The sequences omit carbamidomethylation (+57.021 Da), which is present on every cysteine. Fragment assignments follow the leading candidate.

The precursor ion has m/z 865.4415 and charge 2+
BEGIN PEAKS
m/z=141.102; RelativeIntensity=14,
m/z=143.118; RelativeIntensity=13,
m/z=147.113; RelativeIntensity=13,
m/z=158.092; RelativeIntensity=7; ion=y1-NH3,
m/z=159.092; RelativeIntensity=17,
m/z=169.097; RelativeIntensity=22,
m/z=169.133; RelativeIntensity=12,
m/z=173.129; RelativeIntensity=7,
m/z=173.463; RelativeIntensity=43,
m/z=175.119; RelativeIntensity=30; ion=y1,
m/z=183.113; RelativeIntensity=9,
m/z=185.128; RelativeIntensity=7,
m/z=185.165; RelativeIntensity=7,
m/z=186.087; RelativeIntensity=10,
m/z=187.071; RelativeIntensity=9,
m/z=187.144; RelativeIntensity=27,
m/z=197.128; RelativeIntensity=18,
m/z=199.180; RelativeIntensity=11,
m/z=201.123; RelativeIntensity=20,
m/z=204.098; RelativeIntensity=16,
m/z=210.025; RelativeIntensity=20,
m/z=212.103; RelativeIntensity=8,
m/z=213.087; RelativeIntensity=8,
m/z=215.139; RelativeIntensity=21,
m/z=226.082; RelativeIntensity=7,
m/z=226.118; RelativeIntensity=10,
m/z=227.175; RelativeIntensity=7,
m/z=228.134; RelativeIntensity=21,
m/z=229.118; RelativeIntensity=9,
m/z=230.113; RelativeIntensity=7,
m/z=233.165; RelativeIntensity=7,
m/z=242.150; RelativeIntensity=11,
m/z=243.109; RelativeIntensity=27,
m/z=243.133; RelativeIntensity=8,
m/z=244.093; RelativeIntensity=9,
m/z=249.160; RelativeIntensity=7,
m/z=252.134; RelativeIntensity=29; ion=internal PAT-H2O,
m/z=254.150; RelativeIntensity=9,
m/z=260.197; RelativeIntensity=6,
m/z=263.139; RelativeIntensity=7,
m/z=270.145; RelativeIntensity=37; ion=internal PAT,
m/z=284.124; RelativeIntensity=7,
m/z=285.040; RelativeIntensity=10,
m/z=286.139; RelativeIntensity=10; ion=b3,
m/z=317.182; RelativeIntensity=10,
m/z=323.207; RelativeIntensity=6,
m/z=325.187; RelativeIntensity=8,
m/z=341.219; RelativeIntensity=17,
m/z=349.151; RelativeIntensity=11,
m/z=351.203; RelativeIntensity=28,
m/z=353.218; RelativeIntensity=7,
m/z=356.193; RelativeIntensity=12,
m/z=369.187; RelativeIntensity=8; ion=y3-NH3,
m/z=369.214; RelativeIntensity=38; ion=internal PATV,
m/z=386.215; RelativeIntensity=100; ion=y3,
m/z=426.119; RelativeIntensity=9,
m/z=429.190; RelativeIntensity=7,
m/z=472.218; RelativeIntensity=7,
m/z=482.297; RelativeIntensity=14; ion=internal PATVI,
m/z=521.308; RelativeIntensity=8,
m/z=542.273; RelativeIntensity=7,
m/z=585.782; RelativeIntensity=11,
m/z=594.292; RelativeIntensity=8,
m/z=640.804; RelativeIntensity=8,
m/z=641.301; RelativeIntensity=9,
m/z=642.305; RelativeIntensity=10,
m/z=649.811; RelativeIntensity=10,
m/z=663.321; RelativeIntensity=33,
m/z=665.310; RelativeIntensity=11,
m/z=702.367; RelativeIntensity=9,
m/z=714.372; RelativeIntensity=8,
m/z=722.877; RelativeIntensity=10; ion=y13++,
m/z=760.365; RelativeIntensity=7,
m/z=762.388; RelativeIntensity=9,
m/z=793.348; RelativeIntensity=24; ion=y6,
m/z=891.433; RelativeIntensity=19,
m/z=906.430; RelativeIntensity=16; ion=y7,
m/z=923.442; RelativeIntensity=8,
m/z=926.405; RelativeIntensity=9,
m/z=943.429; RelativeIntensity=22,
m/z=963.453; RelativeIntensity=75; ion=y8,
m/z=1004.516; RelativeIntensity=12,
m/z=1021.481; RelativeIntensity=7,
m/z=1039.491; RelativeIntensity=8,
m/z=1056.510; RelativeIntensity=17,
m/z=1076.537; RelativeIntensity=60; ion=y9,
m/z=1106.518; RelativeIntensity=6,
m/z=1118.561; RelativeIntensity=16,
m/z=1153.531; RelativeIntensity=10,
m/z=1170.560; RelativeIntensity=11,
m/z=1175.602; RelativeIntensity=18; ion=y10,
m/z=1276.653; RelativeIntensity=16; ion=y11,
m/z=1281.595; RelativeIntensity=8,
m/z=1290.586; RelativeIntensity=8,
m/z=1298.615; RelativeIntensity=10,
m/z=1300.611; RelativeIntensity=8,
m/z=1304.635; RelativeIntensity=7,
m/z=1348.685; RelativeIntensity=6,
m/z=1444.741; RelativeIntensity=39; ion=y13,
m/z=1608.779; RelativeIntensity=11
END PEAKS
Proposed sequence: DGIPATVIGIEYDPNR (99%)
Calculated monoisotopic mass: 1728.8683 Da | Explained intensity: 35% | Bonds covered: 9 of 15 | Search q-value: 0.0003 | Observed mass: 1728.868 Da | Residues the ladder does not order: D1-I3, P4-A5, E11-D13, P14-N15

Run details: Conditions of this sample: organism: mouse gut microbiome with Escherichia coli spike-in; material: feces peptides spiked with E. coli peptides; treatment: 13C-labeled E. coli peptide spike-in; dose: 2 atom% 13C. Proteolysis was carried out with trypsin. Instrument: Orbitrap Fusion (fragmentation by HCD).